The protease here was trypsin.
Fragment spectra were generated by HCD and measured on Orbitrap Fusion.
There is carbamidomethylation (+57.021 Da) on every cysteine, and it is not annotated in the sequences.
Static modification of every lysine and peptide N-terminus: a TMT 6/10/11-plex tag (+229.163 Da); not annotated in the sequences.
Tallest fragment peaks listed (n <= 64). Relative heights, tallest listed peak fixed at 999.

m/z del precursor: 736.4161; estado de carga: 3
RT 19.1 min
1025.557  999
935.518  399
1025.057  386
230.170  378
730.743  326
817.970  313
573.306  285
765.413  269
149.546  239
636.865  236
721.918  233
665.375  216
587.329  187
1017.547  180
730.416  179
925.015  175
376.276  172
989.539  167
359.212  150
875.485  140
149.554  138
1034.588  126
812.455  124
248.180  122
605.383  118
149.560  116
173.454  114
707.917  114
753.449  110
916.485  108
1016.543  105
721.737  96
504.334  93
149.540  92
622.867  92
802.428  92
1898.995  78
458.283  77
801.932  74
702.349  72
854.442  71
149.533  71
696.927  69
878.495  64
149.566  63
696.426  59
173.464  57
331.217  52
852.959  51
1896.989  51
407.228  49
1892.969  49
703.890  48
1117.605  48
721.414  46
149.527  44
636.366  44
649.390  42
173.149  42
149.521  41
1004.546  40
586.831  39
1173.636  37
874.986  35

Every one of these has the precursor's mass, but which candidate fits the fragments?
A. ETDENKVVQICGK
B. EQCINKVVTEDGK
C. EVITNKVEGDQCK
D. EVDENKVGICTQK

Pick D, EVDENKVGICTQK.

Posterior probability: 99%
Fragment assignments: 230.170 = whole tag, 331.217 = a1, 359.212 = b1, 376.276 = y1, 458.283 = b2, 504.334 = y2, 573.306 = b3, 587.329 = b6 2+, 605.383 = y3, 636.865 = b7 2+, 665.375 = b8 2+, 696.426 = y8 2+, 696.927 = y8 2+ M+1, 702.349 = b4, 721.918 = b9 2+, 730.416 = parent-H2O 3+, 730.743 = parent-NH3 3+, 753.449 = y9 2+, 765.413 = y4, 801.932 = b10 2+, 802.428 = b10 2+ M+1, 817.970 = y10 2+, 875.485 = y11 2+, 878.495 = y5, 916.485 = b12 2+, 925.015 = y12 2+, 935.518 = y6, 1034.588 = y7